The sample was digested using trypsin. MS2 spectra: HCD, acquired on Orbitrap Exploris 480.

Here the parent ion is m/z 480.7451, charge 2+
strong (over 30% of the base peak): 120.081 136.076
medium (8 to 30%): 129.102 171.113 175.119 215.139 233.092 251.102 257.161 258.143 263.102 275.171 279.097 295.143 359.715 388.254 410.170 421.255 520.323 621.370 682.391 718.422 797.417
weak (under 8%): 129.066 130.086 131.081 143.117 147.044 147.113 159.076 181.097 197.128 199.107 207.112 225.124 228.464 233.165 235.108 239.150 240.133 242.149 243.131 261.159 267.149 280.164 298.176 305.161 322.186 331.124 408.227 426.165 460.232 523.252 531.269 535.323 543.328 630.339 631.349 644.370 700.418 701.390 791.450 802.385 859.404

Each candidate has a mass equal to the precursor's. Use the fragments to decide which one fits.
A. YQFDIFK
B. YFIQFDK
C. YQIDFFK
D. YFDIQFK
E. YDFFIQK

E

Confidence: 99%
Marked peaks: 120.081 (immonium F), 129.102 (y1-H2O), 130.086 (y1-NH3), 136.076 (immonium Y), 147.113 (y1), 233.165 (int(FI-CO)), 235.108 (int(DF-CO)), 242.149 (int(IQ)), 251.102 (a2), 257.161 (y2-H2O), 258.143 (y2-NH3), 261.159 (int(FI)), 263.102 (int(DF)), 267.149 (int(FF-CO)), 275.171 (y2), 279.097 (b2), 295.143 (int(FF)), 388.254 (y3), 408.227 (int(FFI)), 410.170 (int(DFF)), 426.165 (b3), 523.252 (int(DFFI)), 535.323 (y4), 682.391 (y5), 797.417 (y6)
Likely interfering peptide: ELPTVVFR (2+, m/z 480.78): 175.119 (y1), 322.186 (y2), 421.255 (y3), 520.323 (y4), 621.370 (y5), 718.422 (y6)